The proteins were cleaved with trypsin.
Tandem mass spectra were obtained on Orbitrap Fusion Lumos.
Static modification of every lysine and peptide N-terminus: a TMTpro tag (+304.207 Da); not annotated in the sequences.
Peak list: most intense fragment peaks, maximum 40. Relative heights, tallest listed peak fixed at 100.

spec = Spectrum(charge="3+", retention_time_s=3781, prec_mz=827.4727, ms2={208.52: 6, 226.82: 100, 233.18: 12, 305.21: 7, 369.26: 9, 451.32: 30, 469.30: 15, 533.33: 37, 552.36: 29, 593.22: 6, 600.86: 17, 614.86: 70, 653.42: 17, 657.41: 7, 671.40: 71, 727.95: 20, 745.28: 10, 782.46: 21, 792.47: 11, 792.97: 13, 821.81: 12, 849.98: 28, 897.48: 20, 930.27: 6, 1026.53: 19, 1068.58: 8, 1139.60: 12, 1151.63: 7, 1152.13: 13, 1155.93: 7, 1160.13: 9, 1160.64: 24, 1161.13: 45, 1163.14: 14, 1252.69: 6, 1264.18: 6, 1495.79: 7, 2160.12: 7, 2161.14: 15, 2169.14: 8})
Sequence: KAEQYLLEN[Deamidated]ETTK, probability 0.99
Formula: C92[13C]21H185N19[15N]6O35; Theoretical neutral mass: 2479.3992 Da; Matched intensity: 57%; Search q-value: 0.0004; Residues the ladder does not order: A2-E3
Peak assignments: 305.21: intact tag, 369.26: b1 2+, 451.32: y1, 469.30: b3 2+, 533.33: b4 2+, 552.36: y2, 614.86: b5 2+, 653.42: y3, 671.40: b6 2+, 727.95: b7 2+, 782.46: y4, 792.47: b8 2+, 792.97: b8 2+ M+1, 821.81: precursor-NH3 3+, 849.98: b9 2+, 897.48: y5, 1026.53: y6, 1139.60: y7, 1252.69: y8